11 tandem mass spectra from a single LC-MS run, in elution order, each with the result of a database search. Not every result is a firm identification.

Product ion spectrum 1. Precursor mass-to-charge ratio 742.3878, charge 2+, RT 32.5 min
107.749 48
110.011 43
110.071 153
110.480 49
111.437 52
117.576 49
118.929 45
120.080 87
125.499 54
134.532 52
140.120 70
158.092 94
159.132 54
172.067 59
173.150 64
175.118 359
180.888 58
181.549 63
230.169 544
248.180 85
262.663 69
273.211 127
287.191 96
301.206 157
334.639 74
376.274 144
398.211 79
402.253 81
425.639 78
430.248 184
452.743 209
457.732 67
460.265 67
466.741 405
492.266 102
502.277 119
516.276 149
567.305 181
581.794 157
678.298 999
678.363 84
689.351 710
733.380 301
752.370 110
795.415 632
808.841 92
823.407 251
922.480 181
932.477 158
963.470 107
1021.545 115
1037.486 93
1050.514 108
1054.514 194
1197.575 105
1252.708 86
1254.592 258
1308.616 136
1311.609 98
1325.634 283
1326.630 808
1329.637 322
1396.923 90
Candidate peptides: not identified

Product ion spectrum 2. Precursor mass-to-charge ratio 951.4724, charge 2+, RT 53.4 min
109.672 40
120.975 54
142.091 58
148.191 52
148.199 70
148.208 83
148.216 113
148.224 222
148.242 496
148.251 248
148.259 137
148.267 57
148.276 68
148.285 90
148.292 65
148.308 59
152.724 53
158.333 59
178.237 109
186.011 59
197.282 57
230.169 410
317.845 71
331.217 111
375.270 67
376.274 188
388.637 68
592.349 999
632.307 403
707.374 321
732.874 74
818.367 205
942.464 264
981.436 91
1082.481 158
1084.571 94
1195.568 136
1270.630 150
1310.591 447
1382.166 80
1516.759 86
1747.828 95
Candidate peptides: unidentified

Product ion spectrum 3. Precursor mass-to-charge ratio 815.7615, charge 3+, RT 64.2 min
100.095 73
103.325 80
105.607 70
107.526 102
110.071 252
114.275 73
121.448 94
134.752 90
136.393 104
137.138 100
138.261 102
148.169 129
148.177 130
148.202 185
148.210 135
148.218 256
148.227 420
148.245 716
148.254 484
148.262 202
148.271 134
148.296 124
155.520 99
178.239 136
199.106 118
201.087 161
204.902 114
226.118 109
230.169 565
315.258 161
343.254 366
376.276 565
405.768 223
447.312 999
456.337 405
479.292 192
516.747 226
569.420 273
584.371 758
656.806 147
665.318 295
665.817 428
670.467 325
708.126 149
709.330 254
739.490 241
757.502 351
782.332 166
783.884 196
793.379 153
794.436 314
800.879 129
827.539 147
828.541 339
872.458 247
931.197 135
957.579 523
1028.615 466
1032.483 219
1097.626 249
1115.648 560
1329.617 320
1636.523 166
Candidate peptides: not identified
Part of the spectrum fits: [+229.1629]-LIITSAEASPAEC[+57.0215]C[+57.0215]QHAK[+229.1629], 3+, precursor 815.43. Ions: 376.276 is y1, 447.312 is y2, 456.337 is b2, 569.420 is b3, 584.371 is y3, 670.467 is b4, 757.502 is b5, 828.541 is b6, 872.458 is y5, 957.579 is b7, 1028.615 is b8, 1115.648 is b9, 1329.617 is y9

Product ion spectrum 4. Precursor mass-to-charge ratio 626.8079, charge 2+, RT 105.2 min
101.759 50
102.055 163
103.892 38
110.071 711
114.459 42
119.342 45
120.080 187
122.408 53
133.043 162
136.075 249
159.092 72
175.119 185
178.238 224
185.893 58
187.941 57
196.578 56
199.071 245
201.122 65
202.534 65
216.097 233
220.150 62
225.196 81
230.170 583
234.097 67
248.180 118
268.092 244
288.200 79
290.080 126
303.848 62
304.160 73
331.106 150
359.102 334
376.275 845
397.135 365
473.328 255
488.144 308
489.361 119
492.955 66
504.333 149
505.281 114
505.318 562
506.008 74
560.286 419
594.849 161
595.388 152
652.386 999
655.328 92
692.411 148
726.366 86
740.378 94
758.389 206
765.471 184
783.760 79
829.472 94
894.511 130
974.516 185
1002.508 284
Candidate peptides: not identified

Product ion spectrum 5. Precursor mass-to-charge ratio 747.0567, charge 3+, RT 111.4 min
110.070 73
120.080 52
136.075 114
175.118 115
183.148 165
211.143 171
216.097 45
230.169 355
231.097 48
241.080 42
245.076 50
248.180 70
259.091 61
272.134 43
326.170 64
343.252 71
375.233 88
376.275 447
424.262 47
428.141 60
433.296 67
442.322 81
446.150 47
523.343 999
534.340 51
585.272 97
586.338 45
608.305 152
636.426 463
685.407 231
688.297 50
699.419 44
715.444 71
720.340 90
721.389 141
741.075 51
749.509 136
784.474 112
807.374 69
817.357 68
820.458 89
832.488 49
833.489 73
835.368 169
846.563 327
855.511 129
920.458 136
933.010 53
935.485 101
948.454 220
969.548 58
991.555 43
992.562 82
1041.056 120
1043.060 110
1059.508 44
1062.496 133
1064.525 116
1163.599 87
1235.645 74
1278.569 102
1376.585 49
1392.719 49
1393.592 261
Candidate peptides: not identified

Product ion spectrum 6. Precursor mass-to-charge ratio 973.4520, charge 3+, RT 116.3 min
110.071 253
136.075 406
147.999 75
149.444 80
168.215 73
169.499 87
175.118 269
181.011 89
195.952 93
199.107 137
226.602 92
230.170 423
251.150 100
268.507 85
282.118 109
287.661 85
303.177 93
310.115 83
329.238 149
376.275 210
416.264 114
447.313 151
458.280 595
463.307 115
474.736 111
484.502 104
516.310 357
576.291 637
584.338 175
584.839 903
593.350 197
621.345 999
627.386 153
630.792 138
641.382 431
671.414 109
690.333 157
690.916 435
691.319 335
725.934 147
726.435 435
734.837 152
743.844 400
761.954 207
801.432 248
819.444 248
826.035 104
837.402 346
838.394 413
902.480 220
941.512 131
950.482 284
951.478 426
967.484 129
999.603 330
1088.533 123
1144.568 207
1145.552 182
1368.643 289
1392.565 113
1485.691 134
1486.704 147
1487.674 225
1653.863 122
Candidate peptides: no peptide assigned

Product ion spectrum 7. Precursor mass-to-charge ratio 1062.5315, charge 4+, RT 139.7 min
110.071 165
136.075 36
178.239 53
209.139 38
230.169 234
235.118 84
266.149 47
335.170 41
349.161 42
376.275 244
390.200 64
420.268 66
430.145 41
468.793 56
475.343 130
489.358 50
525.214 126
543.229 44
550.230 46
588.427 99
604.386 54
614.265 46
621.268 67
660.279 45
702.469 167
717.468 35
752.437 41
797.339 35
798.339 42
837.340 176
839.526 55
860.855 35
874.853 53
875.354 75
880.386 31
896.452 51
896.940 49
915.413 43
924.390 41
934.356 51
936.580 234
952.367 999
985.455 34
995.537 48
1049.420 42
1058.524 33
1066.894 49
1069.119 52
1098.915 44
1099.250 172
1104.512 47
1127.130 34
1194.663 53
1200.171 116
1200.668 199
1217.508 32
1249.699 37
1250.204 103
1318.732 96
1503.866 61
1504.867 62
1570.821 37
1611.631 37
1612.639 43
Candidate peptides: none found

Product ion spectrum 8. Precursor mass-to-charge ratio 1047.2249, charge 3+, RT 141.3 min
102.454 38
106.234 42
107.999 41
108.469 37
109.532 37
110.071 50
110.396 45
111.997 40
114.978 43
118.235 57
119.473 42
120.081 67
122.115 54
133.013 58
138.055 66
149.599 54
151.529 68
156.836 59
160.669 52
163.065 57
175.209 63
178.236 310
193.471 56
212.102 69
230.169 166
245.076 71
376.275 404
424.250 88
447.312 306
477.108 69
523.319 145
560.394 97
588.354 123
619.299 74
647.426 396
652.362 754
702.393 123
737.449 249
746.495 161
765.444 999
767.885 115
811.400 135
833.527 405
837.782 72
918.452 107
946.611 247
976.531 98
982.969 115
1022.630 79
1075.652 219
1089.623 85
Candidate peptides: no reliable match

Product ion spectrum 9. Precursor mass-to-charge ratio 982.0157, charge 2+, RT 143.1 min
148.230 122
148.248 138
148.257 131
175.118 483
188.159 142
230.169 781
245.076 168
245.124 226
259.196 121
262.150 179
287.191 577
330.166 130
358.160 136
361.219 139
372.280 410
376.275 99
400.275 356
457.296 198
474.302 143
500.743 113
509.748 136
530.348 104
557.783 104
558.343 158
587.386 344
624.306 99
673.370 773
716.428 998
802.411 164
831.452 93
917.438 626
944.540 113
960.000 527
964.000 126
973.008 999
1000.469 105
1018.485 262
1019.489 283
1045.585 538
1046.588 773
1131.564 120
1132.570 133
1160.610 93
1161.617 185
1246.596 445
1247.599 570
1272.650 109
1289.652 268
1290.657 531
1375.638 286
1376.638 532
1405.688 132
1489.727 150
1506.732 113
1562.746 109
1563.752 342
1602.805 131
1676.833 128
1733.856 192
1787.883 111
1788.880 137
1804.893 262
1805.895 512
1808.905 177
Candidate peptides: no peptide assigned

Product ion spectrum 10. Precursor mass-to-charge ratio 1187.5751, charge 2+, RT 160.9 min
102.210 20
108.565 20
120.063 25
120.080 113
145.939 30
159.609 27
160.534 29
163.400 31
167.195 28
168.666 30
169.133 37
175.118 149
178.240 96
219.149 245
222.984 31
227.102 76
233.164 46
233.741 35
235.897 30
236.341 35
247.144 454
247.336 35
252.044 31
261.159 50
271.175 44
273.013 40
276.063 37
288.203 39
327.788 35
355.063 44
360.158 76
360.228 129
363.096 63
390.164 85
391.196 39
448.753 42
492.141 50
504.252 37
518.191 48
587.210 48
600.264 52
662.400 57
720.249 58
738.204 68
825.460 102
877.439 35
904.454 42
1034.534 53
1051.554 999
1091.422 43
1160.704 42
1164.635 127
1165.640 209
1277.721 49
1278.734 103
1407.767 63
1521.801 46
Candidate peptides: unidentified

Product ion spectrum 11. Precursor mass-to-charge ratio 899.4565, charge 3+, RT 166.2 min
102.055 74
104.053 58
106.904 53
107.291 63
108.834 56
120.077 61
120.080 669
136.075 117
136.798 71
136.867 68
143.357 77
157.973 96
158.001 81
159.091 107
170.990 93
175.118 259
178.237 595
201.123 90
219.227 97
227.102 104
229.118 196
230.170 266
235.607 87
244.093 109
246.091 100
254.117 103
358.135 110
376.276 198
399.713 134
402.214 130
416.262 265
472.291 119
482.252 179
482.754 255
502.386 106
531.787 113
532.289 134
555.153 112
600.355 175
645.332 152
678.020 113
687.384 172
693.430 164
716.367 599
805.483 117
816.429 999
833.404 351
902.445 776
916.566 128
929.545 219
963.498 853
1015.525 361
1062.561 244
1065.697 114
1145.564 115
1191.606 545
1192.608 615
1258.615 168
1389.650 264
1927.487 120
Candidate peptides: unknown

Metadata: The sample is from Felis catus. Recorded for this sample: material: kidney cortex. Digestion of the proteins employed trypsin. These spectra were measured on Orbitrap Fusion Lumos.